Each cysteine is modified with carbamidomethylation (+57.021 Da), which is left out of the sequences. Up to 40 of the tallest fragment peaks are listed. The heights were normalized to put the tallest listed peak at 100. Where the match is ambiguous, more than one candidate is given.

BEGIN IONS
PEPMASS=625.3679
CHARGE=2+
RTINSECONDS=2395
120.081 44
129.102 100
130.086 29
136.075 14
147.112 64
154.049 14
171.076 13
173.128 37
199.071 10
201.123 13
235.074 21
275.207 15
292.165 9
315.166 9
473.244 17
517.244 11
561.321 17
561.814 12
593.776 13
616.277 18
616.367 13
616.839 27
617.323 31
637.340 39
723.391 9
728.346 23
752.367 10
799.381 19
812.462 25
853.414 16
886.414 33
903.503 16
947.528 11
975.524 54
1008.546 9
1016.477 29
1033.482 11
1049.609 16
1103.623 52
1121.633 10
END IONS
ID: TVNLREVYKK
Probability correct: 99%
Molecular formula: C56H96N16O16; Measured neutral mass: 1248.721 Da; Residues whose order the peaks leave open: T1-V2, L4-V7
Fragment annotation: y1-H2O 129.10, y1-NH3 130.09, imm Y 136.08, y1 147.11, a2 173.13, b2 201.12, y2 275.21, b3 315.17, b7 812.46, a8 947.53, b8 975.52, y8 1049.61, b9 1103.62
Probable co-eluting peptide: SM[+15.9949]YTDPDHLR (2+, m/z 625.78): b2 235.07, y5 637.34, y6 752.37, y7 853.41, y8 1016.48

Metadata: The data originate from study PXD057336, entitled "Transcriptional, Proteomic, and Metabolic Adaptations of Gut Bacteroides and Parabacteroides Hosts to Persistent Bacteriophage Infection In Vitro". Proteolysis was carried out with trypsin. Setup: Orbitrap Exploris 480, HCD.